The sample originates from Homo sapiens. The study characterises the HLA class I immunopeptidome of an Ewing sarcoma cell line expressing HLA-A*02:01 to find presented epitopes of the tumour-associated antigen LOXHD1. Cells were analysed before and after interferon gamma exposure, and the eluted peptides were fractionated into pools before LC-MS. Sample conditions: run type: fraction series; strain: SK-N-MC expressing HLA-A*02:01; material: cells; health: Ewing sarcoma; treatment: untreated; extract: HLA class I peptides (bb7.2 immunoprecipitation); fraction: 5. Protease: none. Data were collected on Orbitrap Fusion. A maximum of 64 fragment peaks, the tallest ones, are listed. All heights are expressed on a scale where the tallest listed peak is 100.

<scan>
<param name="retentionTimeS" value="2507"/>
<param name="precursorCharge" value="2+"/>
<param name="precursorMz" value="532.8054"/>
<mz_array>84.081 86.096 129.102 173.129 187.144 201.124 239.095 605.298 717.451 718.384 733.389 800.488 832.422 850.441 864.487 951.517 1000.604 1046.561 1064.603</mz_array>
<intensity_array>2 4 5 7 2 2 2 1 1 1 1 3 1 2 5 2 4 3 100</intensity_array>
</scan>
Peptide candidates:
* LSM(ox)EKKLLS (80%)
* SLM(ox)EKISKL (10%)
Neutral mass: 1063.596 Da
Fragment assignments (top candidate): 84.081: K-NH3 immonium, 86.096: L/I immonium, 173.129: a2, 201.124: b2, 605.298: b5, 717.451: y6, 733.389: b6, 800.488: y7-CH4SO, 864.487: y7, 951.517: y8, 1064.603: prec